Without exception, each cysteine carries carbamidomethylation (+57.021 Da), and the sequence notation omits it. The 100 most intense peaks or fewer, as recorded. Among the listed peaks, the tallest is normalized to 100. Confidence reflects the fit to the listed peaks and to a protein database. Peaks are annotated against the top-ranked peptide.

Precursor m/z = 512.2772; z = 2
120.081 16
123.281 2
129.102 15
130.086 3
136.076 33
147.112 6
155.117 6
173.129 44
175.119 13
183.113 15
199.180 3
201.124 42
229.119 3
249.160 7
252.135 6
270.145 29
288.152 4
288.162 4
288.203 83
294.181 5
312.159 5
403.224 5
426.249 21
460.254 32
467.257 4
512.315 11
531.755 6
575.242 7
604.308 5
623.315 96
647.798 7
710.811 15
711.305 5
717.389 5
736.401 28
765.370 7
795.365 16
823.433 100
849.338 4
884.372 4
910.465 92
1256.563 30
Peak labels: 175.119: y_1+, 288.203: y_2+, 460.254: y_4+, 623.315: y_5+, 312.159: y_5++, 736.401: y_6+, 823.433: y_7+, 910.465: y_8+, 201.124: b_2+, 288.152: b_3+, 183.113: b_2-H2O+, 270.145: b_3-H2O+, 173.129: a_2+, 229.119: DI internal, 136.076: imm Y
Candidates, best first:
#1 LSSLYGDIR (very high)
PTMs: none; Formula: C45H74N12O15; Monoisotopic mass: 1022.5397 Da; Precursor error: +0.2 ppm; Bond coverage: 7 of 8; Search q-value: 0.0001; Source protein: Dedicator of cytokinesis protein 1 isoform X1 (LOC113495489, A0A7E5VP45); Precursor neutral mass: 1022.540 Da; Residues the ladder does not order: G6-D7

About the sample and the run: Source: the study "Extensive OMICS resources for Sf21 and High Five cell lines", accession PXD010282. Species in the dataset: Spodoptera frugiperda and Trichoplusia ni. Recorded for this sample: strain: High Five; material: cells; extract: tryptic peptides, high pH reversed-phase prefractionated; method: MaxQuant Andromeda peak list, HCD FTMS. Proteins were cut into peptides with trypsin. Where isotope peaks gave a fragment's charge, it was converted to its singly charged m/z.